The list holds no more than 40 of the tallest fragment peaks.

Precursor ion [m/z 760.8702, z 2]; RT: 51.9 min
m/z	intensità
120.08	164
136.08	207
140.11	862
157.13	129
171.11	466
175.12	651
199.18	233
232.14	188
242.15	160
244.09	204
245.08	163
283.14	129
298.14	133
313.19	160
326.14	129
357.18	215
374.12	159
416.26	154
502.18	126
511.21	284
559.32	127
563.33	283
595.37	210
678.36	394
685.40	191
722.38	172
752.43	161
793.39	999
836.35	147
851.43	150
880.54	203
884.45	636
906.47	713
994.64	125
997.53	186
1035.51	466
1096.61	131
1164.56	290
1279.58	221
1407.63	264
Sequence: IGADEEIDDFK[Propionyl]GR
How sure: 0.90
Modified residues: propionylation on K11; Formula: C65H101N17O25; Monoisotopic mass: 1519.7155 Da; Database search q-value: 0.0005; Neutral mass: 1519.726 Da
Peak assignments:
120.08,immonium F
171.11,b2
175.12,y1
232.14,y2
242.15,b3
244.09,GAD internal
245.08,DE internal
357.18,b4
374.12,DEE internal
416.26,y3
563.33,y4
678.36,y5
793.39,y6
906.47,y7
1035.51,y8
1164.56,y9
1279.58,y10
1407.63,y12

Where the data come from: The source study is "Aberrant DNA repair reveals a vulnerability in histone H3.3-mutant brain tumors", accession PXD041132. The sample was prepared from Homo sapiens. Experimental condition: strain: U2OS; material: cells (histone gel bands from total extract). Enzyme used for proteolysis: trypsin. Spectra were acquired by HCD fragmentation; the instrument was Q Exactive HF.